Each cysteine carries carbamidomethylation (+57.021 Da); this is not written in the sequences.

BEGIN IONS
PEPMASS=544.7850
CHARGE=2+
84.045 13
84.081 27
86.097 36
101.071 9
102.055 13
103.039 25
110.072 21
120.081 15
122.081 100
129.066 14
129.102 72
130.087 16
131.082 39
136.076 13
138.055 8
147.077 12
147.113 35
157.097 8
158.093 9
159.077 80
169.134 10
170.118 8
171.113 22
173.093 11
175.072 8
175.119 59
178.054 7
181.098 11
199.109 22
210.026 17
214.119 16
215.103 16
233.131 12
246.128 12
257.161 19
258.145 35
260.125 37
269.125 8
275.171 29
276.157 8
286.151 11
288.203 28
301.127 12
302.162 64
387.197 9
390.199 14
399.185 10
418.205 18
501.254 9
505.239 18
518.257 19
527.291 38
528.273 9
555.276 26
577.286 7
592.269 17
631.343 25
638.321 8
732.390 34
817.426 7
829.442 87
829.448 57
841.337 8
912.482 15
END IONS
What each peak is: 829.442 y(7) | 159.077 b(2) | 129.102 y(1)-H2O | 131.082 a(2) | 260.125 b(3) | 86.097 immonium L/I | 147.113 y(1) | 258.145 y(2)-NH3 | 732.390 y(6) | 275.171 y(2) | 84.081 immonium K-NH3 | 555.276 int. PTLQD | 631.343 y(5) | 518.257 y(4) | 257.161 y(2)-H2O | 130.087 y(1)-NH3 | 912.482 y(8)-H2O | 390.199 y(3) | 84.045 immonium Q-NH3 | 101.071 immonium Q
Match: SATPTLQDQK
Certainty: 0.99
Runners-up: none in contention
Modified residues: none; Molecular formula: C45H77N13O18; Calculated mass: 1087.5510 Da; Error: +4.1 ppm; Taxon: Saccharomyces cerevisiae; Observed mass: 1087.555 Da; Order taken from the database: S1-A2

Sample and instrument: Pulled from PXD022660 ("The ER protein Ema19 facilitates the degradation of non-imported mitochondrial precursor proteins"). The study's record names Chlamydomonas reinhardtii and Saccharomyces cerevisiae. Digest: trypsin. The measurements were made on Q Exactive HF. Charge deconvolution was applied to those fragments whose charge was readable.